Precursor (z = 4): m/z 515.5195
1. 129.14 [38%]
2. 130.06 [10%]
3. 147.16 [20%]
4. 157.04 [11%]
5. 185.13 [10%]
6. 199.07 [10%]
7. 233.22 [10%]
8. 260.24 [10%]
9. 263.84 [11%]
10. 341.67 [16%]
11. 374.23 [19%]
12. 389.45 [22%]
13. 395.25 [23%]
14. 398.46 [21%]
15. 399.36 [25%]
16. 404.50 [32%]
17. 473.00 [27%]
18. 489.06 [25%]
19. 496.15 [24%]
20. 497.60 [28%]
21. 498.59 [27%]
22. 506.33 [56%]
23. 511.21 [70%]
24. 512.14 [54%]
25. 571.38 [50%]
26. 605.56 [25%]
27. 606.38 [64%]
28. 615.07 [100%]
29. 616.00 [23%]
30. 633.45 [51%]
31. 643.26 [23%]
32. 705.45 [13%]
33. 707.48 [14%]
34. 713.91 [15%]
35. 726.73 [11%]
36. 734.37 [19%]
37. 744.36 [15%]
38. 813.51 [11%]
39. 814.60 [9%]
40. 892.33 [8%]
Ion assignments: 615.07 is b10++, 511.21 is p-H2O++++, 633.45 is y6+, 571.38 is b9++, 129.14 is y1-H2O+, 399.36 is b6++ or b3-H2O+, 147.16 is y1+, 374.23 is y3+, 734.37 is y7+, 341.67 is b5++, 713.91 is b12++, 233.22 is a2+, 260.24 is y2+
Assignment: LFRHKDTENSPTTSANLK
Confidence: near certain
Other contenders: none found
Elemental formula: C88H143N27O30
Calculated monoisotopic mass: 2058.0494 Da
Precursor error: -0.3 ppm
Intensity explained: 42%
Backbone bonds with an ion: 8 of 17
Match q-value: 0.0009
Precursor neutral mass: 2058.049 Da
Stretches of unproven order: L1-K5, D6-N9, T13-A15

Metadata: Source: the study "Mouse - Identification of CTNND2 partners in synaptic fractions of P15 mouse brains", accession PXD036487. The biological source of the sample is Mus musculus. Sample conditions: strain: Swiss; material: brain synaptic membrane fraction; time: postnatal day 15. The enzyme used for digestion was trypsin. Precursors were fragmented using HCD; instrument: Orbitrap Fusion. The fragment scans are low resolution (about ±0.5 m/z).